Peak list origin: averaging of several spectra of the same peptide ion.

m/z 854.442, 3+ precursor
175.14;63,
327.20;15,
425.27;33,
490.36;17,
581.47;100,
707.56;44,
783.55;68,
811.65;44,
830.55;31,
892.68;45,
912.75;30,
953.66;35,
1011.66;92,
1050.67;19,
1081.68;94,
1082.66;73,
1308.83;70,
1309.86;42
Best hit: VNSLGSYQFGSLNLAGGLSDGVLHR
P(correct): 0.90
Also possible: -
Modifications: none
Formula: C112H177N33O36
Monoisotopic mass: 2560.3034 Da
Residues whose order the peaks leave open: V1-L12, N13-L14, A15-G16, G17-L18, S19-D20, G21-V22, L23-H24
Assignments: 175.14 y1 | 425.27 y3 | 581.47 y5 | 783.55 y7 | 953.66 y9 | 1081.68 y11 | 1082.66 y11 isotope | 1308.83 y13 | 1309.86 y13 isotope

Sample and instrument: The sample was taken from Zea mays. The fragmentation method was HCD. Expect fragment mass errors of up to 0.5 m/z.